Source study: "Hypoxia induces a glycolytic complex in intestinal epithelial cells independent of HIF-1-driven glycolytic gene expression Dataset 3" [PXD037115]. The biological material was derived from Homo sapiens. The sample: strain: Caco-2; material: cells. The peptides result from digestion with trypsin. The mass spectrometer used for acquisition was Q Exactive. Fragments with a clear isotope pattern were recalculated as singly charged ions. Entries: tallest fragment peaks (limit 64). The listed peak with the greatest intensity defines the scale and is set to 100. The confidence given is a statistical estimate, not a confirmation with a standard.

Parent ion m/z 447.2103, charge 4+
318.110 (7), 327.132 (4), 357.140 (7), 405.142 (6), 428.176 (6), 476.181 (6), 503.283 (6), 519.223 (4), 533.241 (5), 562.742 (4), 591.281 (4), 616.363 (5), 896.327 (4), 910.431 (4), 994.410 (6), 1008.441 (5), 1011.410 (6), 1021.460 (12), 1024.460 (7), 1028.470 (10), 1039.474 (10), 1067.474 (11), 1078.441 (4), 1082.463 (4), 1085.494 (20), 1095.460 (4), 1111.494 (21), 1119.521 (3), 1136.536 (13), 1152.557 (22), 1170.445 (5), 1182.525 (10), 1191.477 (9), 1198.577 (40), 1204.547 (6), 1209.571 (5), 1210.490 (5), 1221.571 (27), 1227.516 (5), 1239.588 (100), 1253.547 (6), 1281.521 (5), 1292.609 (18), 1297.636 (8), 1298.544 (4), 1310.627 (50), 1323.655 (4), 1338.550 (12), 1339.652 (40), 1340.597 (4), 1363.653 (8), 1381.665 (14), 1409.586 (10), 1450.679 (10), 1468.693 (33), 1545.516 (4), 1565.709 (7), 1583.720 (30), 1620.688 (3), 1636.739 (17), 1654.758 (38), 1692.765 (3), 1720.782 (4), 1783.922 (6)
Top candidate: MADSAASLEQQLEQVK with a potassium ion in place of a proton (+37.956 Da) (unlocalised) (confidence 0.90)
Protein match: Golgin subfamily A member 3 (GOLGA3, Q08378); Location: 687-702; Species: Homo sapiens; Neutral mass: 1784.812 Da
Fragment matches: 318.110 b3, 405.142 b4, 476.181 b5, 503.283 y4, 616.363 y5, 1021.460 y8-H2O, 1039.474 y8, 1152.557 y9, 1170.445 b11, 1221.571 y10-H2O, 1239.588 y10, 1292.609 y11-H2O, 1310.627 y11, 1363.653 y12-H2O, 1381.665 y12, 1450.679 y13-H2O, 1468.693 y13, 1565.709 y14-H2O, 1583.720 y14, 1636.739 y15-H2O, 1654.758 y15